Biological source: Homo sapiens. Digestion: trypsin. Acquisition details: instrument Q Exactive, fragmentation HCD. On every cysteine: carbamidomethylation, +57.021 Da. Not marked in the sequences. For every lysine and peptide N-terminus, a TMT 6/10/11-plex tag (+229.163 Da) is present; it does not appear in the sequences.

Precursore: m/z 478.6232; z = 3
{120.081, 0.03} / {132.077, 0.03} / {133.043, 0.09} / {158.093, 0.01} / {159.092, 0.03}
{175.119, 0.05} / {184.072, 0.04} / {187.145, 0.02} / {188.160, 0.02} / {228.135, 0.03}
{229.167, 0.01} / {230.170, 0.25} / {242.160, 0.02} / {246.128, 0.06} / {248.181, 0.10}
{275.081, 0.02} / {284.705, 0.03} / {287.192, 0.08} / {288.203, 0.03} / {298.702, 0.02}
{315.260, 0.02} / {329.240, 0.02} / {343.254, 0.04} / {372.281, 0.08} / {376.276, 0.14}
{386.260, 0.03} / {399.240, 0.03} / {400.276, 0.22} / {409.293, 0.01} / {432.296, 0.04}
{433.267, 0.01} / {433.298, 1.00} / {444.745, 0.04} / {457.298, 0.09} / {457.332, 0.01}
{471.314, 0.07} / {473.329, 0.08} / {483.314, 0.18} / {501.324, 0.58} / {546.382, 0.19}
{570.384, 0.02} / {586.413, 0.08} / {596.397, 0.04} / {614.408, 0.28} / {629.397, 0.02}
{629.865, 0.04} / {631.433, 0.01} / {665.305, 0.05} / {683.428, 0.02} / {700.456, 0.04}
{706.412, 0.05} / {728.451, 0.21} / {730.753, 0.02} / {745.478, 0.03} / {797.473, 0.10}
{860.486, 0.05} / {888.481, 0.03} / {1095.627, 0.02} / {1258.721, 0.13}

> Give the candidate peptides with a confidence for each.
GLTLNCLGK
Assignment confidence: 99%

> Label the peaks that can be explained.
y2+ 433.298; b3+ 501.324; b4+ 614.408; whole tag 230.170; b2+ 400.276; b5+ 728.451; y3+ 546.382; b3-H2O+ 483.314; y1+ 376.276; imm. C(cam) 133.043; a2+ 372.281; b1+ 287.192; a4+ 586.413; a3+ 473.329; y4+ 706.412; a6+ 860.486; b4-H2O+ 596.397; a5+ 700.456; b6+ 888.481; internal-LN 228.135; internal-NC 275.081

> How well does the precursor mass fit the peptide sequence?
theoretical_mz=478.6232; error=0.0 ppm.

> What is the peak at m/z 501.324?
m/z 501.324, ion b3+, the first 3 residues (GLT), charge 1+.